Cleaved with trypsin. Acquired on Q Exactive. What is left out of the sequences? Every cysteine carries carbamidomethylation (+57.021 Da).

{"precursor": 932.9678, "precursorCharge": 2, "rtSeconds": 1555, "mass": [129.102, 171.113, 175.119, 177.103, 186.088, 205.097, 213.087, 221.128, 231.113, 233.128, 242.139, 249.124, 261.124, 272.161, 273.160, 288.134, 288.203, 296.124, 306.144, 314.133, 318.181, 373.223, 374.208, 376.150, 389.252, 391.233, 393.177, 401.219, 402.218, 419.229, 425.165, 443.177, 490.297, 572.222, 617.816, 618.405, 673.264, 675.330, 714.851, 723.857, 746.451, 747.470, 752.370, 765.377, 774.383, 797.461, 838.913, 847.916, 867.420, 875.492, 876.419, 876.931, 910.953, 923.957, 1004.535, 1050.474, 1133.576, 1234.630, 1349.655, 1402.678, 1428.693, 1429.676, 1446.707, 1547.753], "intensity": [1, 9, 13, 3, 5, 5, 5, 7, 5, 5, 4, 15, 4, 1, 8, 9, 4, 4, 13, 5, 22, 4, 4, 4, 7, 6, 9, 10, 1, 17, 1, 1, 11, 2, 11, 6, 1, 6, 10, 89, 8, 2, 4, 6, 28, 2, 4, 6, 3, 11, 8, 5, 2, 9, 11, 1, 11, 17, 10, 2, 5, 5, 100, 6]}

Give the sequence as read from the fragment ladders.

For the precursor at m/z 932.9678 in charge state 2+, the neutral mass is 1863.921 Da.

y ions read from the C-terminal end; the starting point is water plus a proton (19.018):
y1 175.119: +156.101 = R
y2 288.203: +113.084 = L/I
y3 389.252: +101.049 = T
y4 490.297: +101.045 = T
y6 746.451: +256.154 = a gap that fits K + Q (order open)
y7 875.492: +129.041 = E
y8 1004.535: +129.043 = E
y9 1133.576: +129.041 = E
y10 1234.630: +101.054 = T
y11 1349.655: +115.025 = D
y12 1446.707: +97.052 = P
y13 1547.753: +101.046 = T
Remainder from the last y ion to MH+: 317.18 = an unread stretch

From a start of one proton (1.007), the b ions read from the N-terminal end:
b2 171.113: +170.106 = a gap that fits A + V, or G + L/I (order open)
b3 318.181: +147.068 = F
b4 419.229: +101.048 = T

Partial sequence: [gap 170.106]FTPDTEEE[gap 256.154]TTLR. Any L could be I.

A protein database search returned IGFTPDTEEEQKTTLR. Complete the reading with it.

- IG: calculated 170.106, observed 170.106
- QK: calculated 256.154, observed 256.154
Peptide mass: 1863.921 Da (calculated).

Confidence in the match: 99%
Marked peaks: b2 at 171.113 | y1 at 175.119 | internal GF-CO at 177.103 | internal GF at 205.097 | internal PD at 213.087 | internal FT-CO at 221.128 | internal FT-H2O at 231.113 | internal FT at 249.124 | internal GFT-H2O at 288.134 | y2 at 288.203 | internal TPD-H2O at 296.124 | internal GFT at 306.144 | internal TPD at 314.133 | b3 at 318.181 | y3 at 389.252 | a4 at 391.233 | b4-H2O at 401.219 | b4 at 419.229 | internal PDTE at 443.177 | y4 at 490.297 | internal PDTEE at 572.222 | y10^2 at 617.816 | y11^2 at 675.330 | y12-H2O^2 at 714.851 | y12^2 at 723.857 | y6 at 746.451 | y13-H2O^2 at 765.377 | y13^2 at 774.383 | y14-H2O^2 at 838.913 | y14^2 at 847.916 | y15-H2O^2 at 867.420 | y7 at 875.492 | y15^2 at 876.419 | parent-H2O^2 at 923.957 | y8 at 1004.535 | y9 at 1133.576 | y10 at 1234.630 | y11 at 1349.655 | y12-H2O at 1428.693 | y12-NH3 at 1429.676 | y12 at 1446.707 | y13 at 1547.753